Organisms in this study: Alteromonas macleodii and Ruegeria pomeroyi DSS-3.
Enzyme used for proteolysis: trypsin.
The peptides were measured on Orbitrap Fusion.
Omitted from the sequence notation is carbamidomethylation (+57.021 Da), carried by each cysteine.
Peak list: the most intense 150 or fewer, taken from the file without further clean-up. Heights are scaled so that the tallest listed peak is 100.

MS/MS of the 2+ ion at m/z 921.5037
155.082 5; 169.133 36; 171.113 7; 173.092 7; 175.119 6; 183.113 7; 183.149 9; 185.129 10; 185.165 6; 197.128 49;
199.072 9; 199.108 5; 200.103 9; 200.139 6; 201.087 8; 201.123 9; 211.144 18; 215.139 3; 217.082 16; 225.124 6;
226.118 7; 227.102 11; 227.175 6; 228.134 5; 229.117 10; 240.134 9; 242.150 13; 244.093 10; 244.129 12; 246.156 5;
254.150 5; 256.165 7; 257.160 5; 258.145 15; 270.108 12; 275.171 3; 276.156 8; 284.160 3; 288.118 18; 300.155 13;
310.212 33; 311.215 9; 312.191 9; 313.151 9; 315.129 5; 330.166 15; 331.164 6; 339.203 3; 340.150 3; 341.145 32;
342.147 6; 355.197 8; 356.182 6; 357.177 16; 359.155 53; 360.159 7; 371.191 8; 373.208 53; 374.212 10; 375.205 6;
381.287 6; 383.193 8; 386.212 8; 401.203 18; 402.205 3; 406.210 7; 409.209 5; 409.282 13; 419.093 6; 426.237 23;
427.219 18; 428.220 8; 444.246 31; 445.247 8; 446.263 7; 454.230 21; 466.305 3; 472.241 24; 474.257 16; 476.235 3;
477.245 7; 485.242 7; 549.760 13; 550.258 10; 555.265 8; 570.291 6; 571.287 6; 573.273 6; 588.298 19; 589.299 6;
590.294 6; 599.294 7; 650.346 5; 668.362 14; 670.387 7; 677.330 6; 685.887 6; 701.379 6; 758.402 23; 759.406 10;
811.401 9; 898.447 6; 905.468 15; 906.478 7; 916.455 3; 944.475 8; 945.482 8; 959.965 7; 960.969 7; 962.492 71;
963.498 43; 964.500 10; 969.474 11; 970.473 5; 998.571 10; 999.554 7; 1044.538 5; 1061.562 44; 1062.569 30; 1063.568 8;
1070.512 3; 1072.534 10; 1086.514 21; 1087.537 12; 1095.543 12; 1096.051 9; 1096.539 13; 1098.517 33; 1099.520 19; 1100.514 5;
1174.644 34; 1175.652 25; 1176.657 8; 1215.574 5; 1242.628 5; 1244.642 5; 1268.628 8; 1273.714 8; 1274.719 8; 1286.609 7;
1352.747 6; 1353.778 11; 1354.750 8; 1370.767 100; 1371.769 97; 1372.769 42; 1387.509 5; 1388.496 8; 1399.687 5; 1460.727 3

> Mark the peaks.
y2 (276.156); y3 (373.208); y4 (474.257); y5 (588.298); y6 (701.379); y7 (758.402); y8 (905.468); y9 (962.492); y10 (1061.562); y11 (1174.644); y12 (1273.714); y13 (1370.767); y13^2 (685.887); b3 (244.129); b4 (359.155); b5 (472.241); b7 (668.362); y2-H2O (258.145); y3-H2O (355.197); y3-NH3 (356.182); y5-H2O (570.291); y9-H2O (944.475); y10-NH3 (1044.538); y13-H2O (1352.747); b3-H2O (226.118); b4-H2O (341.145); b5-H2O (454.230); b7-H2O (650.346); a5 (444.246); internal-AT-H2O (155.082); internal-PV-CO (169.133); internal-GI (171.113); internal-AT (173.092); internal-LP-CO (183.149); internal-PV (197.128); internal-TD-H2O (199.072); internal-TP (199.108); internal-IN-CO (200.139); internal-DL-CO (201.123); internal-LP (211.144); internal-TD (217.082); internal-PE (227.102); internal-IN (228.134); internal-DL (229.117); internal-ATD-H2O (270.108); internal-ATD (288.118); internal-LPV (310.212); internal-NTP (313.151); internal-TDL (330.166); internal-GFGI (375.205); internal-ATDL (401.203); internal-PVIV (409.282); internal-INTP (426.237); internal-TDLP (427.219); internal-PVIVG (466.305); internal-LPV+i (311.215); b4-H2O+i (342.147); b4+i (360.159); y3+i (374.212); internal-ATDL+i (402.205); internal-TDLP+i (428.220); a5+i (445.247); y5+i (589.299); y7+i (759.406); y8+i (906.478); y9-H2O+i (945.482); y9+i (963.498); y9+2i (964.500); y10+i (1062.569); y10+2i (1063.568); y11+i (1175.652); y11+2i (1176.657); y12+i (1274.719); y13+i (1371.769); y13+2i (1372.769)

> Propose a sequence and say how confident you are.
AATDLPVIVGFGINTPEK
ID confidence: firm, 99%